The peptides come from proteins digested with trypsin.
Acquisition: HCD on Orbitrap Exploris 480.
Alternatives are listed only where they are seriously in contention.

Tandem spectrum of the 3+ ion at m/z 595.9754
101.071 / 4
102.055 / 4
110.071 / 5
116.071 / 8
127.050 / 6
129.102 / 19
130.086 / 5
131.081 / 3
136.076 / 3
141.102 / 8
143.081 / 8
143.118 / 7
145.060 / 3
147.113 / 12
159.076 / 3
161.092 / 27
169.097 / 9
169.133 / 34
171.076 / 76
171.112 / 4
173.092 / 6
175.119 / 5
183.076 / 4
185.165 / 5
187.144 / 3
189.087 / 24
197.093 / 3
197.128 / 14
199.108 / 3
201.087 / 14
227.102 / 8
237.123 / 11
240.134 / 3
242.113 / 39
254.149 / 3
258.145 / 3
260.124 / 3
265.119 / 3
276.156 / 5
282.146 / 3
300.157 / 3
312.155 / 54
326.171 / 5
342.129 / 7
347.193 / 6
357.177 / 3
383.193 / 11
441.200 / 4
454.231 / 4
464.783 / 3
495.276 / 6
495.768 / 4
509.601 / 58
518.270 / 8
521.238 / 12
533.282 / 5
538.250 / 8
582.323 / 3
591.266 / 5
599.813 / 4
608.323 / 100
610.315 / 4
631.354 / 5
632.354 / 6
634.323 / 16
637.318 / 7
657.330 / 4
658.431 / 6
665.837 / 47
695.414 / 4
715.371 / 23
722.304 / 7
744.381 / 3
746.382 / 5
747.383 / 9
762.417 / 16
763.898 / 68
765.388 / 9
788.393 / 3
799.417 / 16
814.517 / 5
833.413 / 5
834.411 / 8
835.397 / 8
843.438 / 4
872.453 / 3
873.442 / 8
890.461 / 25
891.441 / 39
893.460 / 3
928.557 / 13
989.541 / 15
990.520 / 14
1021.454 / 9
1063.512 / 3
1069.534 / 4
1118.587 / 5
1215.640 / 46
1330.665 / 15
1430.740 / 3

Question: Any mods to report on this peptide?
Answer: Yes. On the peptide: propionamide on C13.

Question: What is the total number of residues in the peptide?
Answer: 16 amino acid residues.

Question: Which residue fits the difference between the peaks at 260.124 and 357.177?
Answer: That is a gap of 97.053, so it matches proline (P) (residue mass 97.053).

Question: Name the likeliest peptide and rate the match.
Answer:
#1 TSAPVDPEVQKLC(pam)AEK (fairly high, 90%)

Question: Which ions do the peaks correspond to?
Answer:
imm Q 101.071
imm E 102.055
y1-H2O 129.102
y1-NH3 130.086
int(SA-CO) 131.081
int(AP-CO) 141.102
y1 147.113
int(SA) 159.076
a2 161.092
int(AP) 169.097
int(PV-CO) 169.133
b2-H2O 171.076
int(AE-CO) 173.092
int(AE-H2O) 183.076
b2 189.087
int(PV) 197.128
int(PE-CO) 199.108
int(AE) 201.087
int(PE) 227.102
b3-H2O 242.113
y2-H2O 258.145
b3 260.124
y2 276.156
int(PVD) 312.155
int(PEV) 326.171
int(DPE) 342.129
y3 347.193
b4 357.177
int(APVD) 383.193
int(VDPE) 441.200
int(PEVQ) 454.231
y8++ 495.276
y13+++ 509.601
y4 521.238
y14+++ 533.282
int(PVDPE) 538.250
int(PEVQK) 582.323
y10-NH3++ 599.813
y10++ 608.323
y5 634.323
int(PVDPEV) 637.318
y11-NH3++ 657.330
y11++ 665.837
y12++ 715.371
y6 762.417
y13++ 763.898
y14++ 799.417
y15-NH3++ 834.411
y7-NH3 873.442
parent++ 893.460
y8 989.541
y9 1118.587
y10 1215.640
y11 1330.665